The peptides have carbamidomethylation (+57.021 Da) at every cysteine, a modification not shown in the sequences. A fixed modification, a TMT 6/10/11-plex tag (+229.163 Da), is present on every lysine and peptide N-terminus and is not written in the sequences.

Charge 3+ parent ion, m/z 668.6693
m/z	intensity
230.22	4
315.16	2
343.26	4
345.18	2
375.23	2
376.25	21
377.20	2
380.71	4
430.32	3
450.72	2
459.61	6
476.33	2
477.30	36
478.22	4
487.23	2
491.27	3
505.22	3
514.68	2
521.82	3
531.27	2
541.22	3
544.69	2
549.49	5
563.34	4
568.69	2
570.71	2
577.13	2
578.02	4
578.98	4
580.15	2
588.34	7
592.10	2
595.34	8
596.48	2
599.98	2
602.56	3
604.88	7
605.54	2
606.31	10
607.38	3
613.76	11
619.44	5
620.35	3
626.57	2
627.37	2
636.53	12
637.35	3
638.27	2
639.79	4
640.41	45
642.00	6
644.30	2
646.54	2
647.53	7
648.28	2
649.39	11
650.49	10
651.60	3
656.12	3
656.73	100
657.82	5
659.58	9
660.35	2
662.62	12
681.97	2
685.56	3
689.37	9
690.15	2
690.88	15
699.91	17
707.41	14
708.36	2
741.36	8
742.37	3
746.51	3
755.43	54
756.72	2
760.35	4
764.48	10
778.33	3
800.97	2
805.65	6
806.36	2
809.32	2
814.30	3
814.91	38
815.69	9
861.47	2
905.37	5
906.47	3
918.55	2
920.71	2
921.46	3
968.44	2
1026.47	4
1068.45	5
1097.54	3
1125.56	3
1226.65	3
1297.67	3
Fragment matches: y(1) 376.25 | y(2) 477.30 | y(3) 606.31 | y(4) 707.41 | y(5) 778.33 | b(1) 343.26 | b(6) 905.37 | b(7) 1068.45 | b(8) 1125.56 | b(9) 1226.65 | b(9)^2+ 613.76 | b(10) 1297.67 | b(10)^2+ 649.39 | b(11)^2+ 699.91 | b(12)^2+ 764.48 | b(13)^2+ 814.91 | y(3)-H2O 588.34 | y(4)-H2O 689.37 | b(10)-H2O^2+ 640.41 | b(11)-H2O^2+ 690.88 | b(12)-H2O^2+ 755.43 | precursor-H2O^3+ 662.62 | y(1) 13C 377.20 | y(2) 13C 478.22 | y(3) 13C 607.38 | y(4) 13C 708.36 | b(6) 13C 906.47
First choice: LCGTDEYGTATETK, 99%
Calculated monoisotopic mass: 2002.9923 Da
Cleavages seen: 9 of 13
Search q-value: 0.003
Protein: Methionine--tRNA ligase, cytoplasmic (Mars1, D3Z941)
Residues: 310-323
Species: Rattus norvegicus
Observed mass: 2002.986 Da
Specificity: one end was not made by the enzyme
Residues the ladder does not order: C2-E6

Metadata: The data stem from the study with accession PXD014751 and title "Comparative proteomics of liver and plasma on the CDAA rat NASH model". Sampled organism(s): Rattus norvegicus. Sample details: strain: Han Wistar (RjHan:WI); time: 12 weeks on diet; diet: CDAA and CSAA animals mixed in one TMT plex. Proteolysis: trypsin. MS2 spectra: CID, acquired on Orbitrap Fusion Lumos. Expect fragment mass errors of up to 0.5 m/z.